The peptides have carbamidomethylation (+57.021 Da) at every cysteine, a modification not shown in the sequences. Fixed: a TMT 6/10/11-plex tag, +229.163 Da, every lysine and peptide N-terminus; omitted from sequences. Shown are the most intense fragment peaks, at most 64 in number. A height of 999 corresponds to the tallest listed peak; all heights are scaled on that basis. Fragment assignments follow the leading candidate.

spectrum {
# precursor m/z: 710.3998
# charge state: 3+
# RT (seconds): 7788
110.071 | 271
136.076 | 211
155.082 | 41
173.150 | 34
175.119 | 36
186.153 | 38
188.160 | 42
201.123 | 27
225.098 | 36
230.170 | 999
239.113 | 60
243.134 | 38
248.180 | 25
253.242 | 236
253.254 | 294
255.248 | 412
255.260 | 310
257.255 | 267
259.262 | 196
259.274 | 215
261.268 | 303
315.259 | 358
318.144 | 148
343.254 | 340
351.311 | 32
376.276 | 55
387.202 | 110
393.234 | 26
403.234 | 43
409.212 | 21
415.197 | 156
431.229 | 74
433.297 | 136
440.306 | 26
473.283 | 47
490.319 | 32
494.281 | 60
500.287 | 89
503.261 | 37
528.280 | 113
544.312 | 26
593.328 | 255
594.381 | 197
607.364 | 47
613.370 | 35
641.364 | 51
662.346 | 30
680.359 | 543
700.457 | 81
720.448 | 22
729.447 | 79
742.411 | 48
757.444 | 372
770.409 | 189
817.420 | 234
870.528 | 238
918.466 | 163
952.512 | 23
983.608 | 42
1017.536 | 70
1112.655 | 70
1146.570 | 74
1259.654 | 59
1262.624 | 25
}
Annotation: 110.071 = immonium H; 136.076 = immonium Y; 155.082 = internal PG; 201.123 = internal VT; 225.098 = internal HS; 230.170 = tag ion; 239.113 = internal TH; 243.134 = internal LE; 315.259 = a1; 318.144 = internal PGY; 343.254 = b1; 376.276 = y1; 409.212 = y5++; 415.197 = internal PPGY; 431.229 = internal PGYL; 433.297 = y2; 440.306 = b2; 528.280 = internal PPGYL; 544.312 = internal PGYLL; 593.328 = y3; 594.381 = b4; 641.364 = internal PPGYLL; 662.346 = y4-H2O; 680.359 = y4; 729.447 = a5; 757.444 = b5; 817.420 = y5; 870.528 = b6; 918.466 = y6; 983.608 = b7; 1017.536 = y7; 1112.655 = b8; 1146.570 = y8; 1259.654 = y9
Candidate sequences:
1. IPPGYLLEVTHSCGK	99%
Modified residues: only the fixed ones | Error: +0.9 ppm | Explained intensity: 63% | Bonds covered: 13 of 14 | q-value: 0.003 | Protein: Uncharacterized protein (MGAL_10B080248, A0A8B6FPM8) | Residues whose order the peaks leave open: P3-G4

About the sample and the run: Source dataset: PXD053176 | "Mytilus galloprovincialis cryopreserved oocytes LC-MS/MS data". The sample originates from Mytilus galloprovincialis. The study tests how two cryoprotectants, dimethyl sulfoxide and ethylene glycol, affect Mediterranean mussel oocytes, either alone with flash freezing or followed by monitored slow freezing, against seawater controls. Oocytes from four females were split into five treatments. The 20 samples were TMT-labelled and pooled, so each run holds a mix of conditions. Sample details: material: oocytes; multiplexed conditions: seawater control, DMSO 1.5 M, ethylene glycol 1.5 M, each cryoprotectant with flash freezing or monitored slow freezing; fraction: 7. The sample was digested using trypsin. Tandem mass spectra were obtained on LTQ Orbitrap Elite.